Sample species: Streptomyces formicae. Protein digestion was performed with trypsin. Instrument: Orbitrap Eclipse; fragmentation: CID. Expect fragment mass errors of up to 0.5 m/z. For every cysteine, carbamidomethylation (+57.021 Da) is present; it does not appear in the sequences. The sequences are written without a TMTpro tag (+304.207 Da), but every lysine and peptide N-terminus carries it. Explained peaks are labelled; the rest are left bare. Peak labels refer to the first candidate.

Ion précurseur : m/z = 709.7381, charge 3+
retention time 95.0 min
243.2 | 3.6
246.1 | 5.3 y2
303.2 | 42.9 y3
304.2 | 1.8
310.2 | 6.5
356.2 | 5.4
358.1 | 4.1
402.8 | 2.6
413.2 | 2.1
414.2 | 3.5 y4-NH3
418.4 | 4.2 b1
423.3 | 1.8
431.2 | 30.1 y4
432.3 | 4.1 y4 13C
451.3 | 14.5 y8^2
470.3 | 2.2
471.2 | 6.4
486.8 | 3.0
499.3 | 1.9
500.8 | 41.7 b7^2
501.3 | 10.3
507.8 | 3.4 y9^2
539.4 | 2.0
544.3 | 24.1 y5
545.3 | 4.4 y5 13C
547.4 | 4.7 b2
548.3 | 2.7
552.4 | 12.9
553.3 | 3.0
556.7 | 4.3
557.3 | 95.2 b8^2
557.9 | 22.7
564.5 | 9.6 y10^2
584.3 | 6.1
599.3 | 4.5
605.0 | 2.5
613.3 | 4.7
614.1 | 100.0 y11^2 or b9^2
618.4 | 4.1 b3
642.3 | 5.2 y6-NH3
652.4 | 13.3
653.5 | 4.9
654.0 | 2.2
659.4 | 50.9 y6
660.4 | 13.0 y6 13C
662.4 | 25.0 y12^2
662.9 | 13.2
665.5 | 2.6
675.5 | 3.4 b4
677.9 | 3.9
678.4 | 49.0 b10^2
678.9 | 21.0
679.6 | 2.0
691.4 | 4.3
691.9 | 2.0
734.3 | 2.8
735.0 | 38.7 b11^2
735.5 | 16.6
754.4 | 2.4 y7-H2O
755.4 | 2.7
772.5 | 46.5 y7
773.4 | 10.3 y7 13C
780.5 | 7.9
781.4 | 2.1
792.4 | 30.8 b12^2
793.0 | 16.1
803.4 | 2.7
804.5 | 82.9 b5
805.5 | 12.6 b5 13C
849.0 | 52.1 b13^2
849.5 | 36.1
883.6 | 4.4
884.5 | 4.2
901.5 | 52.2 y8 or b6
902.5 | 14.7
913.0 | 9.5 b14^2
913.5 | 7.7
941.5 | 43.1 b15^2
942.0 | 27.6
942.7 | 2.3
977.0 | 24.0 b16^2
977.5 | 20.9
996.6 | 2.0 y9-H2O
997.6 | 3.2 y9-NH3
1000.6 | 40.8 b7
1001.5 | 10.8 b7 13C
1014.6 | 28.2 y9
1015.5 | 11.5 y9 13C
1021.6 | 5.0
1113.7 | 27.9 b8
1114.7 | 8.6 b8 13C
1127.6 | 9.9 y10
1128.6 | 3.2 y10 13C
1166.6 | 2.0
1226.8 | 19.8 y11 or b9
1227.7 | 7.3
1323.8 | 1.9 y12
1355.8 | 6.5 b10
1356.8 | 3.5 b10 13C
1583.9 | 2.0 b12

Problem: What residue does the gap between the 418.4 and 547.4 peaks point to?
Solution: The separation is 129.0, consistent with glutamate (E) at residue mass 129.0.

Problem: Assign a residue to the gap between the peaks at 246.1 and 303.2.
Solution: Peak-to-peak difference 57.1; matches glycine (G), residue mass 57.0.

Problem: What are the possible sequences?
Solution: {"LEAGEPVLLEIDLQGAR": 0.99}

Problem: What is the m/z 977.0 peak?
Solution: The ion at m/z 977.0 is b16^2, corresponding to the first 16 residues (LEAGEPVLLEIDLQGA), charge 2+.

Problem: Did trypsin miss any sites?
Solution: None.

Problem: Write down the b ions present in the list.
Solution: b1, b2, b3, b4, b5, b7, b8, b10, b11, b12, b13, b14, b15 and b16.

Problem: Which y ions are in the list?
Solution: y2, y3, y4, y5, y6, y7, y8, y9, y10 and y12.